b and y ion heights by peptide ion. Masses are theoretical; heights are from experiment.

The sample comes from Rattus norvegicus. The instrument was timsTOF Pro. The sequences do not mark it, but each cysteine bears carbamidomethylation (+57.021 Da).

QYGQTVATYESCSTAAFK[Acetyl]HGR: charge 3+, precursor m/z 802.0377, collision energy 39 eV
    232.140 | 31 (y2)
    292.129 | 34 (b2)
    349.151 | 30 (b3)
    369.199 | 51 (y3)
    379.209 | 69 (y6^2)
    414.727 | 43 (y7^2)
    465.251 | 33 (y8^2)
    477.209 | 38 (b4)
    508.767 | 23 (y9^2)
    539.305 | 25 (y4)
    578.257 | 56 (b5)
    632.299 | 42 (y11^2)
    677.325 | 11 (b6)
    686.373 | 36 (y5)
    696.820 | 42 (y12^2)
    748.362 | 36 (b7)
    757.410 | 54 (y6)
    778.352 | 38 (y13^2)
    828.448 | 29 (y7)
    828.875 | 65 (y14^2)
    849.410 | 35 (b8)
    864.394 | 100 (y15^2)
    913.928 | 42 (y16^2)
    929.495 | 42 (y8)
    964.452 | 51 (y17^2)
    1012.473 | 44 (b9)
    1016.527 | 46 (y9)
    1028.481 | 57 (y18^2)
    1056.992 | 50 (y19^2)
    1138.524 | 22 (y20^2)
    1141.516 | 23 (b10)
    1176.558 | 17 (y10)
    1263.590 | 25 (y11)
    1392.632 | 5 (y12)

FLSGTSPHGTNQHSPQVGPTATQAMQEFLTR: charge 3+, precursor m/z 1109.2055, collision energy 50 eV
    276.167 | 100 (y2)
    665.362 | 59 (y5)
    726.337 | 70 (b14^2)
    775.885 | 73 (y14^2)
    888.427 | 67 (b17^2)
    916.937 | 75 (b18^2)
    937.975 | 67 (y17^2)
    985.474 | 59 (b10)
    995.498 | 90 (y8)

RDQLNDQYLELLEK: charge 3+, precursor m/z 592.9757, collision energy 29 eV
    272.135 | 73 (b2)
    371.678 | 78 (b6^2)
    372.729 | 72 (y6^2)
    400.194 | 36 (b3)
    502.324 | 27 (y4)
    513.278 | 72 (b4)
    627.321 | 100 (b5)
    631.366 | 70 (y5)
    694.844 | 59 (b11^2)
    742.348 | 57 (b6)
    744.450 | 72 (y6)
    870.406 | 57 (b7)
    907.513 | 47 (y7)
    1033.470 | 22 (b8)
    1150.599 | 37 (y9)

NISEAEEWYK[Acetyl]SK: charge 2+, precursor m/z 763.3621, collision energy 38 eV
    228.134 | 100 (b2)
    234.145 | 88 (y2)
    315.166 | 55 (b3)
    404.250 | 59 (y3)
    444.209 | 58 (b4)
    515.246 | 86 (b5)
    567.314 | 75 (y4)
    753.393 | 68 (y5)
    773.331 | 42 (b7)
    882.436 | 77 (y6)
    1011.478 | 84 (y7)
    1082.515 | 42 (y8)
    1211.558 | 71 (y9)
    1298.590 | 32 (y10)